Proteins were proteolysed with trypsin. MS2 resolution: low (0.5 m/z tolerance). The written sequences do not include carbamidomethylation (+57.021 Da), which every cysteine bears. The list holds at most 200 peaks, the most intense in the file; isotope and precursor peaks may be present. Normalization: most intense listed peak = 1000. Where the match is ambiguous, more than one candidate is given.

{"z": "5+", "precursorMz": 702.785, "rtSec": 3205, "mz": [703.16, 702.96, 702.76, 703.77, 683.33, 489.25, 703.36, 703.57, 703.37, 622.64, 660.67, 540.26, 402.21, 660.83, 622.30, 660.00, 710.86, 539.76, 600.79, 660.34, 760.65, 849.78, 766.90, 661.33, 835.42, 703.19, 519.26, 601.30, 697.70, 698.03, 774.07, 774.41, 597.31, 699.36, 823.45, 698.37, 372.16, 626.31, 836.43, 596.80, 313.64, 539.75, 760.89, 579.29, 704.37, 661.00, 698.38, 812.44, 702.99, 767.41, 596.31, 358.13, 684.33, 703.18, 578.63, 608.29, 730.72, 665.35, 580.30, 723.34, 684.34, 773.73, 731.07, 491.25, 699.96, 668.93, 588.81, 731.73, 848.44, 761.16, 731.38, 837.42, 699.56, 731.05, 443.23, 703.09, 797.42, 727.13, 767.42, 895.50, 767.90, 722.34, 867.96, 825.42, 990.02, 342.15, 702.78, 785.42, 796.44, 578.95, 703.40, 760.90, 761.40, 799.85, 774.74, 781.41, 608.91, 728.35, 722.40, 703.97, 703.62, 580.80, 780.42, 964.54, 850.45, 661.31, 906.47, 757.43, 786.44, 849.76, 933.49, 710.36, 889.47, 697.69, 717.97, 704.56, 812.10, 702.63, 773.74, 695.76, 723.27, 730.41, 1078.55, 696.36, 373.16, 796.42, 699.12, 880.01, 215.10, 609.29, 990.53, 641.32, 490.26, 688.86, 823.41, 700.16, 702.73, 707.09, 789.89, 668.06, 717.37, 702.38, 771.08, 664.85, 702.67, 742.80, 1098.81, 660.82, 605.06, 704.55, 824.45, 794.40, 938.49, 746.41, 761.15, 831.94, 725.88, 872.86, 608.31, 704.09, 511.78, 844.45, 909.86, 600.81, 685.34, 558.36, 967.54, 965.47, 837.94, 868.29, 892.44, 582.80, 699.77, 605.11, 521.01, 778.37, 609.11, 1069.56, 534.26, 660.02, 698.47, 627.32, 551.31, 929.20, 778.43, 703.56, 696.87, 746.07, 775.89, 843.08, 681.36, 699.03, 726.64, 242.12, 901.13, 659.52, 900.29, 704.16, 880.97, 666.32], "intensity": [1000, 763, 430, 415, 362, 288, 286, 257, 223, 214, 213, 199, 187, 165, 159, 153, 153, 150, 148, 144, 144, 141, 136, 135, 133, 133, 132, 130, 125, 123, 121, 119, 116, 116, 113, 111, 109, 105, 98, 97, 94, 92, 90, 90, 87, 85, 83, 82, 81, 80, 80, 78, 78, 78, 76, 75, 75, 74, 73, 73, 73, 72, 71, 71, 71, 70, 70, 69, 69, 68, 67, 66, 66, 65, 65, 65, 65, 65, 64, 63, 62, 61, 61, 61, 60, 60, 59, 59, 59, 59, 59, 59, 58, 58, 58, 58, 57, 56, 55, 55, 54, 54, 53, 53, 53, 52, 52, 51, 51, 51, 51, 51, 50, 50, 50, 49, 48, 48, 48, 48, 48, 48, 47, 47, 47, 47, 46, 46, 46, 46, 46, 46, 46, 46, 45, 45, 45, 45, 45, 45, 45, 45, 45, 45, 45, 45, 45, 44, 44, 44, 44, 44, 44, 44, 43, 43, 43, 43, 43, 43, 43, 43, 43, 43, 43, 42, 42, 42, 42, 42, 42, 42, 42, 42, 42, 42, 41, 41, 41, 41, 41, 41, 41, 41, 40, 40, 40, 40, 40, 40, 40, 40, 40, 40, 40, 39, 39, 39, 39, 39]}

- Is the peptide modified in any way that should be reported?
  Yes. What should be reported: cyclisation to pyroglutamate on the N-terminus.

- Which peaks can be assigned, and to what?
  y4 402.21 | y5 +S 489.25 | y6 +H 626.31 | y7 +G 683.33 | y8 +I 796.44 | y9 +V 895.50 | y17^3+ 622.64 | y18^3+ +L 660.34 | y19^3+ +L 698.03 | y21^3+ +EV 774.07 | b3 +[-17.0265]-QFL 372.16 | b6 +VHN 722.34 | b7 +L 835.42 | b9 +KD 1078.55 | b9^2+ 539.76 | b11^2+ +LE 660.83 | b13^2+ +VL 766.90 | b14^2+ +L 823.45 | precursor-H2O^5+ 699.36 | y5 isotope 490.26 | y6 isotope 627.32 | y7 isotope 684.33

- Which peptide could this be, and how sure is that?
  [-17.0265]-QFLVHNLKDLEVLLMYNKKYAAVIGHSVGAR
Chance of being right: 99%

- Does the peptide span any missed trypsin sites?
  Missed after K8, K18 and K19; count 3.

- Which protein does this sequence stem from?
  Large ribosomal subunit protein eL32 (A0A7L5NU91), residues 80 to 110.

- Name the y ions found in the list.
  y4, y5, y6, y7, y8, y9, y17, y18, y19 and y21.